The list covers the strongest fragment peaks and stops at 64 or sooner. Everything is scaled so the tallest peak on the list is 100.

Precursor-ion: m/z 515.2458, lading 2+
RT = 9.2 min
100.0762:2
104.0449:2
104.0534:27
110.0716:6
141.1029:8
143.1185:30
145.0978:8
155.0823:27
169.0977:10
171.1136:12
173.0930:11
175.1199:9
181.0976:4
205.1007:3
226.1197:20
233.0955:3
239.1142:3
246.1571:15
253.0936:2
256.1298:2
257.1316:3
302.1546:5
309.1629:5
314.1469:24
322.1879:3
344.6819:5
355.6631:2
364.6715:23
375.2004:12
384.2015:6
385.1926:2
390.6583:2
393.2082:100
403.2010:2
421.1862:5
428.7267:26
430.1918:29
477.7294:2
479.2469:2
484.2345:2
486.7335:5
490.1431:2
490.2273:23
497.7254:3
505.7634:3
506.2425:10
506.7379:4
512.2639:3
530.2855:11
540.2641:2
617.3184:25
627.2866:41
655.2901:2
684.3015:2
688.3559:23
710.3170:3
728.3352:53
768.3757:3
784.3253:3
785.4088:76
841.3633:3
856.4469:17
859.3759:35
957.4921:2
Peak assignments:
imm(M): 104.0534
imm(H): 110.0716
a2: 143.1185
b2: 171.1136
y1: 175.1199
internal MT-CO: 205.1007
internal MT: 233.0955
internal TH: 239.1142
y2: 246.1571
internal HD: 253.0936
b3: 302.1546
y5 2+: 314.1469
y6-H2O 2+: 355.6631
y6 2+: 364.6715
y3: 375.2004
b4-H2O: 385.1926
b4: 403.2010
y7-H2O 2+: 421.1862
y7 2+: 430.1918
y8-H2O 2+: 477.7294
y8 2+: 486.7335
y4: 490.2273
precursor-H2O 2+: 506.2425
a5: 512.2639
b5: 540.2641
y5: 627.2866
b6: 655.2901
y6: 728.3352
b7: 784.3253
y7-H2O: 841.3633
y7: 859.3759
Match: GLMTHDEAR
Chance of being right: 0.99
Modifications: none | Molecular formula: C41H68N14O15S | Mass error: +5.9 ppm | Cleavages seen: 8 of 8 | Organism: Methanococcus maripaludis
Further peaks fit a co-eluting peptide: ATAPASHAFR, 2+, precursor 514.77. Ions: b2 173.0930, y2 322.1879, y4 530.2855, y5 617.3184, y6 688.3559, y7 785.4088, y8 856.4469, y9 957.4921

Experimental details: Organisms in this study: Nitratidesulfovibrio vulgaris str. Hildenborough and Methanococcus maripaludis S2. Sample details: material: whole cells; medium: CCMA medium, anaerobic, 37 °C; time: stationary phase. The digestion used trypsin. Instrument: Orbitrap Exploris 480 (fragmentation by HCD).